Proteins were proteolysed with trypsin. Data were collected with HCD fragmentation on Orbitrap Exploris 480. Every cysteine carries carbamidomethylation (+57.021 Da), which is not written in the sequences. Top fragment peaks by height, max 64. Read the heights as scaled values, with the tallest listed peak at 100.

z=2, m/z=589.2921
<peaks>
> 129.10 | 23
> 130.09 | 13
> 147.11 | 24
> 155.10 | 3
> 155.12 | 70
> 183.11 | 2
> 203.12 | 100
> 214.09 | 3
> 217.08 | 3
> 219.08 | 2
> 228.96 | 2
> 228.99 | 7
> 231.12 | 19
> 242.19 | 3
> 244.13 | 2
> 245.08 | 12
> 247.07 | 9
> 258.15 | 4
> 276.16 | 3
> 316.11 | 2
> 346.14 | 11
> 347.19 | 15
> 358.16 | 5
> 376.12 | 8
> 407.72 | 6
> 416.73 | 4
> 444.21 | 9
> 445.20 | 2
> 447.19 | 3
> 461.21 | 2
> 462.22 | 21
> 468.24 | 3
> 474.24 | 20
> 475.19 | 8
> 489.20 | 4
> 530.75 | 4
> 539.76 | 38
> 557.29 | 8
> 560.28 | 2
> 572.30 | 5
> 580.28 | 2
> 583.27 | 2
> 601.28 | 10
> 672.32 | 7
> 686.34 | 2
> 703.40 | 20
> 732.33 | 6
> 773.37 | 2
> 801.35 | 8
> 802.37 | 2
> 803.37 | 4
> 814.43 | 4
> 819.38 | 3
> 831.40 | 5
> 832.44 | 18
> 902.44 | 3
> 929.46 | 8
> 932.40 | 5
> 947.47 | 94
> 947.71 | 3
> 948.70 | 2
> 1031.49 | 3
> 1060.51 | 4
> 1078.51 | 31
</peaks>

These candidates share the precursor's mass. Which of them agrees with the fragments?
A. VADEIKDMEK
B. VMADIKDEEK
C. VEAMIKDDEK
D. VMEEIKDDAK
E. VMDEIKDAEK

VMDEIKDAEK, option E. Counting the matched b and y ions gives 6 for A, 9 for B, 6 for C, 8 for D and 16 for E.

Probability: 99%
Explained peaks:
- 147.11: y1
- 276.16: y2
- 347.19: y3
- 462.22: y4
- 703.40: y6
- 832.44: y7
- 416.73: y7²⁺
- 947.47: y8
- 474.24: y8²⁺
- 1078.51: y9
- 539.76: y9²⁺
- 231.12: b2
- 346.14: b3
- 475.19: b4
- 831.40: b7
- 902.44: b8
- 129.10: y1-H2O
- 130.09: y1-NH3
- 258.15: y2-H2O
- 444.21: y4-H2O
- 445.20: y4-NH3
- 572.30: y5-H2O
- 814.43: y7-H2O
- 407.72: y7-H2O²⁺
- 929.46: y8-H2O
- 1060.51: y9-H2O
- 530.75: y9-H2O²⁺
- 203.12: a2
- 447.19: a4
- 580.28: p-H2O²⁺
- 217.08: int. DE-CO
- 219.08: int. MD-CO
- 242.19: int. IK
- 244.13: int. KD
- 245.08: int. DE
- 247.07: int. MD
- 316.11: int. DAE
- 358.16: int. DEI
- 376.12: int. MDE
- 489.20: int. MDEI